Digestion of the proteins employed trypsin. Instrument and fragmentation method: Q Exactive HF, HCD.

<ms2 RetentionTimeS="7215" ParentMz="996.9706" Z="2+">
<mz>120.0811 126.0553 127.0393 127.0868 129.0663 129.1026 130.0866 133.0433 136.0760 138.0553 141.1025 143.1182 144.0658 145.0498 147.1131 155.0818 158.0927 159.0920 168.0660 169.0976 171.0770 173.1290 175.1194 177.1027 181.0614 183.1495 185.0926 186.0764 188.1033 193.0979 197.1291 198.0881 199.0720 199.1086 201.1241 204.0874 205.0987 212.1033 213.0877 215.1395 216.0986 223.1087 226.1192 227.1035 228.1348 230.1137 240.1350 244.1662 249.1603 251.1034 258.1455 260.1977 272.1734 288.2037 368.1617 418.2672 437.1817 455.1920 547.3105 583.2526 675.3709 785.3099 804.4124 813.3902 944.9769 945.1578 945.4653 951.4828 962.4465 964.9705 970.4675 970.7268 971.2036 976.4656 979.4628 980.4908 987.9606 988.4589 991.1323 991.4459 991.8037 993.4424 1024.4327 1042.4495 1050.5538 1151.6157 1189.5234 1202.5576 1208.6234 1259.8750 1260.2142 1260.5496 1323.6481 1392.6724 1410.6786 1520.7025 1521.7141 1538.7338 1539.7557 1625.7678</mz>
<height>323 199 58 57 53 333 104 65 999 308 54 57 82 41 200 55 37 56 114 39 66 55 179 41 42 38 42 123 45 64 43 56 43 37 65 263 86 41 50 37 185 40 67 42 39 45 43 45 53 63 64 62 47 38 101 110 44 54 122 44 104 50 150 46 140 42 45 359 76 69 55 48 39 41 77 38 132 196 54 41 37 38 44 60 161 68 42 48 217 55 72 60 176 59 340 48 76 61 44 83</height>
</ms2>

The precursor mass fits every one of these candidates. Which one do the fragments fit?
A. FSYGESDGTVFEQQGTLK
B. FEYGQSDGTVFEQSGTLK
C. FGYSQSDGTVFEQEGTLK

Answer: C

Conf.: 99%
Explained peaks:
y1: 147.11
y2: 260.20
y4: 418.27
y5: 547.31
y6: 675.37
y7: 804.41
y8: 951.48
y9: 1050.55
y11: 1208.62
y12: 1323.65
y13: 1410.68
y14: 1538.73
y15: 1625.77
y15^2+: 813.39
b2: 205.10
b3: 368.16
b4: 455.19
b5: 583.25
b7: 785.31
b10: 1042.45
b11: 1189.52
y1-18: 129.10
y1-17: 130.09
y13-18: 1392.67
y14-17: 1521.71
b4-18: 437.18
b10-18: 1024.43
a2: 177.10
prec-18^2+: 987.96
prec-17^2+: 988.46
internal TV-28: 173.13
internal SQ-28: 188.10
internal TL-18: 197.13
internal SQ-18: 198.09
internal TV: 201.12
internal TL: 215.14
internal SQ: 216.10
internal YS-28: 223.11
internal GTV-18: 240.14
internal YS: 251.10
internal GTV: 258.15
Imm-F: 120.08
Imm-Y: 136.08